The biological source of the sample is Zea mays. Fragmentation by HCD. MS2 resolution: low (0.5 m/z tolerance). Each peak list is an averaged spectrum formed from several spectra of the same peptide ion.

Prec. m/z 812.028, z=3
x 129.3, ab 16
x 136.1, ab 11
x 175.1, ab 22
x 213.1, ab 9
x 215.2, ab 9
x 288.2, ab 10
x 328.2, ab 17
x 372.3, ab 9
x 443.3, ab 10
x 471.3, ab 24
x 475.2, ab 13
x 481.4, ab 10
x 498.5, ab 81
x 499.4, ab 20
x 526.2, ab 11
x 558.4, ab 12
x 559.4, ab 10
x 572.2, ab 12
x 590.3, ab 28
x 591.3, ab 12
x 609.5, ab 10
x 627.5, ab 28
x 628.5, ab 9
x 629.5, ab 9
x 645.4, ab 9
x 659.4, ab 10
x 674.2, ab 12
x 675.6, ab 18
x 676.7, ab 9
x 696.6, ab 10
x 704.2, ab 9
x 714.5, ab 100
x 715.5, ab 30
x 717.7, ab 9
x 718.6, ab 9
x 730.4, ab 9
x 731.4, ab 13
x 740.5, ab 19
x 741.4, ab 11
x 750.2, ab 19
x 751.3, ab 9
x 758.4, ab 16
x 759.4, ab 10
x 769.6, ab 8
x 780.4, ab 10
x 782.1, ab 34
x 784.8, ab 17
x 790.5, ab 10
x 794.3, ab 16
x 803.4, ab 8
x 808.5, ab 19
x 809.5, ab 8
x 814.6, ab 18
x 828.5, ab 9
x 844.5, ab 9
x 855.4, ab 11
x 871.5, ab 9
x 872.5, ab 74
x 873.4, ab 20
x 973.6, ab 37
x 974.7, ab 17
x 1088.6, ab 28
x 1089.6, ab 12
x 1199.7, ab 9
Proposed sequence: M[Oxidation]SHVSSLNPDDM[Oxidation]DC[Carbamidomethyl]VSEPIIR
Probability correct: 99%
Modified residues: oxidation on M1, oxidation on M12 and carbamidomethylation on C14 | Intensity explained: 61% | Residues whose order the peaks leave open: M1-H3, P9-M12, C14-V15, P18-I19
Peak annotations:
- y1, 175.1
- y2, 288.2
- b3, 372.3
- a4, 443.3
- b4, 471.3
- y4-NH3, 481.4
- y4, 498.5
- y4 M+1, 499.4
- b5, 558.4
- y5-H2O or y10-H2O 2+, 609.5
- y5, 627.5
- y5 M+1, 628.5
- b6, 645.4
- b12 2+, 674.2
- y6, 714.5
- y6 M+1, 715.5
- a7, 730.4
- b13 2+, 731.4
- b7, 758.4
- b7 M+1, 759.4
- y13 2+, 782.1
- a8, 844.5
- b8-NH3, 855.4
- b8, 872.5
- b8 M+1, 873.4
- y8, 973.6
- y8 M+1, 974.7
- y9, 1088.6
- y9 M+1, 1089.6